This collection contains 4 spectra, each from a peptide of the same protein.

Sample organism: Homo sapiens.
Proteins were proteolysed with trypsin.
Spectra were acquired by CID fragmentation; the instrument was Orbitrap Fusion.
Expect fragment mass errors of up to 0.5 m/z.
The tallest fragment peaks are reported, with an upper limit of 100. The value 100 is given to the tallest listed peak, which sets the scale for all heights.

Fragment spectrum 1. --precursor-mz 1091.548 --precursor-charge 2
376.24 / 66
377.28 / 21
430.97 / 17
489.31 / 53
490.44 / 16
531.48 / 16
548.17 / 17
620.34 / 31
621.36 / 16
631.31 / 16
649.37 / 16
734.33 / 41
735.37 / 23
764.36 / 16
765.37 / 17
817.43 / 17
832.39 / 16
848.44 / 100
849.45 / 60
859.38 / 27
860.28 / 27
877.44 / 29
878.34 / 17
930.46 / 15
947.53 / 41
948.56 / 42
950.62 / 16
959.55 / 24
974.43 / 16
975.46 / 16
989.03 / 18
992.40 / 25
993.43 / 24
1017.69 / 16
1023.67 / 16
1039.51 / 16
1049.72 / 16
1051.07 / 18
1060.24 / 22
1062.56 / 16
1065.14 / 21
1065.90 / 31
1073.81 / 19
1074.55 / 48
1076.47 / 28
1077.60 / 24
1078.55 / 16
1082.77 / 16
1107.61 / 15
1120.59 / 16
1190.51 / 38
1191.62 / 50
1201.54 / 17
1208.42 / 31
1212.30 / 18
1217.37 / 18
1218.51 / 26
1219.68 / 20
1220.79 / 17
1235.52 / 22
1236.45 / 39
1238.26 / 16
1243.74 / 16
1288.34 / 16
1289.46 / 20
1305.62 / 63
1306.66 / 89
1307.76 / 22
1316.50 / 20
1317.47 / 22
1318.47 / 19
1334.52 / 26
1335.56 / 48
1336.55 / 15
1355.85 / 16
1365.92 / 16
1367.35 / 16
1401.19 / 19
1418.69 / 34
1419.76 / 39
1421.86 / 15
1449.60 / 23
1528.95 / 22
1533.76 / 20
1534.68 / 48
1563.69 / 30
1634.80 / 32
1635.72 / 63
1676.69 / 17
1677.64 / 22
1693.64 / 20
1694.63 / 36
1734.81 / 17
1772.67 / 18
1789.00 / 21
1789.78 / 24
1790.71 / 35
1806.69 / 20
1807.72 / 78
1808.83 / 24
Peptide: TFAEVTDLDNEVNNMLK[TMT6plex] [0.99]
Labelled peaks:
376.24	y1 +K[TMT6plex]
489.31	y2 +L
620.34	y3 +M
734.33	y4 +N
848.44	y5 +N
947.53	y6 +V
1076.47	y7 +E
1190.51	y8 +N
1305.62	y9 +D
1418.69	y10 +L
1533.76	y11 +D
1634.80	y12 +T
548.17	b5
649.37	b6 +T
764.36	b7 +D
877.44	b8 +L
992.40	b9 +D
1235.52	b11 +NE
1334.52	b12 +V
1693.64	b15 +NNM
1806.69	b16 +L
930.46	y6-NH3
631.31	b6-H2O
859.38	b8-H2O
974.43	b9-H2O
1218.51	b11-NH3
1316.50	b12-H2O
1317.47	b12-NH3
1676.69	b15-NH3
1082.77	p-H2O++
377.28	y1 13C
490.44	y2 13C
621.36	y3 13C
735.37	y4 13C
849.45	y5 13C
878.34	b8 13C
1077.60	y7 13C
1219.68	b11-NH3 13C
1318.47	b12-NH3 13C
1677.64	b15-NH3 13C

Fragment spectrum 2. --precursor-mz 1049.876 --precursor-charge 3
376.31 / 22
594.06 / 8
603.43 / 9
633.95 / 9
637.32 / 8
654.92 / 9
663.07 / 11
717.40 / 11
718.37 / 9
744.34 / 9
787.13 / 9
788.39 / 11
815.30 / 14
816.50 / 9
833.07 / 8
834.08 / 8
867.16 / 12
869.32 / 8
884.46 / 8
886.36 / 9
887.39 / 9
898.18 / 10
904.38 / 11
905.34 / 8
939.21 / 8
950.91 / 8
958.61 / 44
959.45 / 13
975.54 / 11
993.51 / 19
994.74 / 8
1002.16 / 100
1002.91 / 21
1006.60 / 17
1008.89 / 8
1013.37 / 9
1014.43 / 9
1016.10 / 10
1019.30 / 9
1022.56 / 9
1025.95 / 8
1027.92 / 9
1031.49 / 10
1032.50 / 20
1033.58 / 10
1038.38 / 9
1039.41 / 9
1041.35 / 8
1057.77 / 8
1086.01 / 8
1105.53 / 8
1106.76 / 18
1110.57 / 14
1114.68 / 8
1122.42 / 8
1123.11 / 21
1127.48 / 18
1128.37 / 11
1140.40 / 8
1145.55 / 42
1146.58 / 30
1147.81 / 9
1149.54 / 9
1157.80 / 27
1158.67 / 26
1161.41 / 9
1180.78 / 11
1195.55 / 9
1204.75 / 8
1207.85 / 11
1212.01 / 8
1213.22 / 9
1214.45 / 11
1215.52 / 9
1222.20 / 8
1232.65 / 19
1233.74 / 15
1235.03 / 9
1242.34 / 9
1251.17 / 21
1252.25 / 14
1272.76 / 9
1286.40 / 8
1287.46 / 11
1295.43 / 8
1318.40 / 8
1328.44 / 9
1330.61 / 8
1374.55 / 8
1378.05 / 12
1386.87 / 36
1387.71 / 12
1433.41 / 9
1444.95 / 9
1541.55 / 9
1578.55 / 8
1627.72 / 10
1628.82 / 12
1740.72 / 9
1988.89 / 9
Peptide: AVEIYASVAQLSPLDSETLENEANNIK[TMT6plex] [0.99]
Labelled peaks:
376.31	y1 +K[TMT6plex]
603.43	y3 +NI
717.40	y4 +N
788.39	y5 +A
1031.49	y7 +NE
637.32	y9++ +LE
1374.55	y10 +T
958.61	y15++
1002.16	y16++ +S
1122.42	y18++ +QL
1207.85	y20++ +VA
1251.17	y21++ +S
904.38	b9
1032.50	b10 +Q
1145.55	b11 +L
1232.65	b12 +S
1180.78	b22++
1386.87	b26++
886.36	b9-H2O
1033.58	b10 13C
1146.58	b11 13C
1233.74	b12 13C

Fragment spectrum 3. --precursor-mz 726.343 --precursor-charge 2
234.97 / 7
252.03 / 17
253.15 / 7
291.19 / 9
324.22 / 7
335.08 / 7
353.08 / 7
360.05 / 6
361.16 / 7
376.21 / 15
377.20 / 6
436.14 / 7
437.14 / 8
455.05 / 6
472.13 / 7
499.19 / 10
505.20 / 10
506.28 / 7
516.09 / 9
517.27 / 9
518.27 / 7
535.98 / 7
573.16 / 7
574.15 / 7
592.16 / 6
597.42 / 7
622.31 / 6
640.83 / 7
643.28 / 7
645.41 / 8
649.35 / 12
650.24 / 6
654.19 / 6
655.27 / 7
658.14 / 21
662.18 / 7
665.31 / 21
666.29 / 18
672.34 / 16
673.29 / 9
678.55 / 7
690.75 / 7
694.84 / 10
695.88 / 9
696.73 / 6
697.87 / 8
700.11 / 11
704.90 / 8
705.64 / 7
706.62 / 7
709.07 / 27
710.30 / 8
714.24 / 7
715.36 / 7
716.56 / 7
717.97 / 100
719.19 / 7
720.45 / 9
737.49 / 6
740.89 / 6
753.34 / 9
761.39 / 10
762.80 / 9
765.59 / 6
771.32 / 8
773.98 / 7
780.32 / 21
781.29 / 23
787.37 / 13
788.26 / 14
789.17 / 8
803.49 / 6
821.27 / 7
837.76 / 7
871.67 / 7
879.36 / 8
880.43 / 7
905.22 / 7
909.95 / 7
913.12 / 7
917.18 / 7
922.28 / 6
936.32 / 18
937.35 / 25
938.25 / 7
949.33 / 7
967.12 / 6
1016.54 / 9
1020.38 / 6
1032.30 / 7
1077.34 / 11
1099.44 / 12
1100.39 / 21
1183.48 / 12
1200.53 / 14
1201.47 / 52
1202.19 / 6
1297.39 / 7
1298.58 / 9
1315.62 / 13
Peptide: HNTYGVDC[Carbamidomethyl]EK[TMT6plex] [0.99]
Labelled peaks:
376.21	y1 +K[TMT6plex]
505.20	y2 +E
665.31	y3 +C[Carbamidomethyl]
780.32	y4 +D
879.36	y5 +V
936.32	y6 +G
1099.44	y7 +Y
1200.53	y8 +T
252.03	b2 +HN
353.08	b3 +T
516.09	b4 +Y
573.16	b5 +G
672.34	b6 +V
787.37	b7 +D
1183.48	y8-NH3
234.97	b2-NH3
335.08	b3-H2O
499.19	b4-NH3
654.19	b6-H2O
655.27	b6-NH3
673.29	b6 13C

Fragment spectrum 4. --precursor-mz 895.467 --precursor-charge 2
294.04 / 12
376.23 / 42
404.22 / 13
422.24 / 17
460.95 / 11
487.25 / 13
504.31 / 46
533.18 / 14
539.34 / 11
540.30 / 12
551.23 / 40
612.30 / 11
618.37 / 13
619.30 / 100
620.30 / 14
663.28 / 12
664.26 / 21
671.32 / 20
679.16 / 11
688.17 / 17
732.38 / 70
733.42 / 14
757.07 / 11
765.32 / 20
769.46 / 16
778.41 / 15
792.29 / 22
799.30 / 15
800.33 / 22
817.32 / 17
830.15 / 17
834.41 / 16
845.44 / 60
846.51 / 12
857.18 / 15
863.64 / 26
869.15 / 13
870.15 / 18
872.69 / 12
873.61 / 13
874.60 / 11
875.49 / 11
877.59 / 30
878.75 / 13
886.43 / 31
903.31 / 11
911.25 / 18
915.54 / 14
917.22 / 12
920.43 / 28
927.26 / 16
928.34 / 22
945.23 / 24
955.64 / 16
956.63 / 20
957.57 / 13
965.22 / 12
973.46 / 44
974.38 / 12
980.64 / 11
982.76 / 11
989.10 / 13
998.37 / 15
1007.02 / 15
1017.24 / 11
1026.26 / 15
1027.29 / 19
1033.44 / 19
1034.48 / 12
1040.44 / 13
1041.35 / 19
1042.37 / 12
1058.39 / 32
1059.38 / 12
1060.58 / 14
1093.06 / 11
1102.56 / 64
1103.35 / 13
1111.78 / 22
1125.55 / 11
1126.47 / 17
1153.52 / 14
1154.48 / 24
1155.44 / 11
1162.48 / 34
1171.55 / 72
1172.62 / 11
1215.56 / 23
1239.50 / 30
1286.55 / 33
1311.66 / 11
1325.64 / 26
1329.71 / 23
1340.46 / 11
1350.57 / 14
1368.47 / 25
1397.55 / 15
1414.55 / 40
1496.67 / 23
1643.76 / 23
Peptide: MEAENLEQLIDQK[TMT6plex] [0.99]
Labelled peaks:
376.23	y1 +K[TMT6plex]
504.31	y2 +Q
619.30	y3 +D
732.38	y4 +I
845.44	y5 +L
973.46	y6 +Q
1102.56	y7 +E
1215.56	y8 +L
1329.71	y9 +N
765.32	y11++ +AE
688.17	b6
817.32	b7 +E
1058.39	b9 +QL
1171.55	b10 +I
1286.55	b11 +D
1414.55	b12 +Q
1311.66	y9-H2O
799.30	b7-H2O
927.26	b8-H2O
928.34	b8-NH3
1040.44	b9-H2O
1041.35	b9-NH3
1153.52	b10-H2O
1154.48	b10-NH3
1397.55	b12-NH3
487.25	y2-NH3 or y6++
886.43	p-H2O++
620.30	y3 13C
733.42	y4 13C
846.51	y5 13C
974.38	y6 13C
1042.37	b9-NH3 13C
1059.38	b9 13C
1155.44	b10-NH3 13C
1172.62	b10 13C

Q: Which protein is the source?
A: Laminin subunit gamma-1 (LAMC1, P11047).